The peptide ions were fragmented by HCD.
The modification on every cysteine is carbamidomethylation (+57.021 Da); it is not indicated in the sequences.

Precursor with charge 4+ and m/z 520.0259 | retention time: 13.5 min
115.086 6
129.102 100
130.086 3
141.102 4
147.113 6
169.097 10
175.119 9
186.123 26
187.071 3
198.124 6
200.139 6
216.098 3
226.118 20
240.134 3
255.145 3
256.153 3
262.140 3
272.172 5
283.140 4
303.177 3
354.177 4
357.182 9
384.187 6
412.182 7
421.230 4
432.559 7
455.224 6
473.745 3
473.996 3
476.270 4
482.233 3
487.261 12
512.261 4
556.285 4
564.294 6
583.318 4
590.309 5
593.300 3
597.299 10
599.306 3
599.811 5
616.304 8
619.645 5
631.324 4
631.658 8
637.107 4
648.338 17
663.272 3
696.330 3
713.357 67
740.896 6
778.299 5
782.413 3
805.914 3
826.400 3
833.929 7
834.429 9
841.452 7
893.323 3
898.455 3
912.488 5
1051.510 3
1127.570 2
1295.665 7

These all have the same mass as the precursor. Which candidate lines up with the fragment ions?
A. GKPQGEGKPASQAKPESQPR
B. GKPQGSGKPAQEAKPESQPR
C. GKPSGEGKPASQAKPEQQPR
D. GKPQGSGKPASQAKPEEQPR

A, sequence GKPQGEGKPASQAKPESQPR. Per candidate, the matched b and y ions number 22 for A, 13 for B, 4 for C and 6 for D.

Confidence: 99%
Peak annotations:
169.097  b2-NH3
175.119  y1
186.123  b2
187.071  int(GE)
200.139  int(AK)
216.098  int(SQ)
226.118  b5-NH3++
255.145  y2-NH3
272.172  y2
283.140  int(PQG)
357.182  y6++
384.187  int(PASQ)
412.182  int(PQGE)
421.230  y7++
432.559  y12+++
455.224  int(PASQA)
473.745  y18++++
473.996  y18++++ iso1
487.261  y4
512.261  y9-NH3++
556.285  y16+++
564.294  y10++
583.318  int(PASQAK)
597.299  b6
599.811  y11++
616.304  y5
631.324  y18+++
631.658  y18+++ iso1
648.338  y12++
696.330  y6-NH3
713.357  y6
740.896  y14++
782.413  b8
833.929  y16++
834.429  y16++ iso1
841.452  y7
912.488  y8
1127.570  y10
1295.665  y12